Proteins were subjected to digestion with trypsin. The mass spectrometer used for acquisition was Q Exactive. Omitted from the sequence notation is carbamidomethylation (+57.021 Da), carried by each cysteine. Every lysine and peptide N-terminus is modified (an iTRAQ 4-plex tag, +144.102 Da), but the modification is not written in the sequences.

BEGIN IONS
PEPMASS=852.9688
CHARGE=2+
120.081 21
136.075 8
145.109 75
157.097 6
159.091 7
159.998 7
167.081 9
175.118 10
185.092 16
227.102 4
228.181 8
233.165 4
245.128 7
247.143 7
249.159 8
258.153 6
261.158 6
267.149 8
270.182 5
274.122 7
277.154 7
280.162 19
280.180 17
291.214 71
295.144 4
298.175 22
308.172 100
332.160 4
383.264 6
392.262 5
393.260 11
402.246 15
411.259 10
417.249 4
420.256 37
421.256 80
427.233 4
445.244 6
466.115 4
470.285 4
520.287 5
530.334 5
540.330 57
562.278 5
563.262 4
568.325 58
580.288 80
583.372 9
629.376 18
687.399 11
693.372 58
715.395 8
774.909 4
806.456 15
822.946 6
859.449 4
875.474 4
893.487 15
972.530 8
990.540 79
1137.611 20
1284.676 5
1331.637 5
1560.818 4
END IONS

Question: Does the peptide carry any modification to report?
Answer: Negative.

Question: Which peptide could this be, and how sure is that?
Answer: YLFFPSILCEK (0.99)

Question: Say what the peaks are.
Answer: 120.081 = imm(F) | 136.075 = imm(Y) | 145.109 = intact tag | 157.097 = int PS-CO | 167.081 = int PS-H2O | 185.092 = int PS | 233.165 = int LF-CO | 245.128 = int FP | 261.158 = int LF | 267.149 = int FF-CO | 274.122 = int LC | 280.180 = a(1) | 291.214 = y(1) | 295.144 = int FF | 298.175 = int PSI | 308.172 = b(1) | 332.160 = int FPS | 393.260 = a(2) | 402.246 = y(2)-H2O | 411.259 = int PSIL | 420.256 = y(2) | 421.256 = b(2) | 445.244 = int FPSI | 540.330 = a(3) | 562.278 = y(3)-H2O | 563.262 = y(3)-NH3 | 568.325 = b(3) | 580.288 = y(3) | 687.399 = a(4) | 693.372 = y(4) | 715.395 = b(4) | 806.456 = y(5) | 875.474 = y(6)-H2O | 893.487 = y(6) | 972.530 = y(7)-H2O | 990.540 = y(7) | 1137.611 = y(8) | 1284.676 = y(9)

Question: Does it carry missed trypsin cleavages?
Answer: The peptide contains none.